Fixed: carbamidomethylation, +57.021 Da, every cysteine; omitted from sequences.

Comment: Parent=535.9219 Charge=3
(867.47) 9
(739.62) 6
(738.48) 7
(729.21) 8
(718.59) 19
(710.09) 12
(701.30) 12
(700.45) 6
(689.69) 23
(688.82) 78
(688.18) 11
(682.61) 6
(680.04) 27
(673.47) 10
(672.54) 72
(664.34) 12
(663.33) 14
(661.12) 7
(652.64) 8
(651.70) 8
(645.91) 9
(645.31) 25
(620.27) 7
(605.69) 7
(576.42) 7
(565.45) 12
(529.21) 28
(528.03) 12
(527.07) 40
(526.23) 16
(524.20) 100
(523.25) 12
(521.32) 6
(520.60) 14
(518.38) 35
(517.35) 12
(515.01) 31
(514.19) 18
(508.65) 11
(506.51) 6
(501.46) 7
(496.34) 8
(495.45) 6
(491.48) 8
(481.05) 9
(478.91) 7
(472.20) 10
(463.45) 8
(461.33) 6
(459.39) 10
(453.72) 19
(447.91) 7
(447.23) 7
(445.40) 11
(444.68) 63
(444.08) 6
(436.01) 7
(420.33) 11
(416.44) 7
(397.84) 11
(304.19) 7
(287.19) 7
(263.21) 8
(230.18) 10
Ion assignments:
416.44	y3 +IQR
576.42	y4 +C
663.33	y5 +S
444.68	y7(2+) +PQ
501.46	y8(2+) +I
565.45	y9(2+) +K
688.82	y11(2+) +SC
230.18	b2 +DN
472.20	b8(2+)
652.64	b11(2+) +SCI
645.31	y10(2+) or y5-18
Hits:
  DNSCKIPQSCIQR, probability 99%
Monoisotopic mass: 1604.7399 Da; Cleavages seen: 8 of 12; From protein: Neutral amino acid transporter B(0) (Slc1a5, P51912); Position in protein: 213-225; Species: Mus musculus; Order not shown by the fragments: D1-N2, S3-C4, P7-Q8, Q12-R13

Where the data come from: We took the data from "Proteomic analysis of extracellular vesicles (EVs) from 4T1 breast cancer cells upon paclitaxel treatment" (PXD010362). This sample is of Mus musculus origin. Recorded for this sample: strain: 4T1; material: extracellular vesicles; treatment: vehicle (cremophor); time: 72 h; medium: EV-depleted medium with 5% FBS. The mass spectrometer was LTQ Orbitrap Elite. The fragment scans are low resolution (about ±0.5 m/z).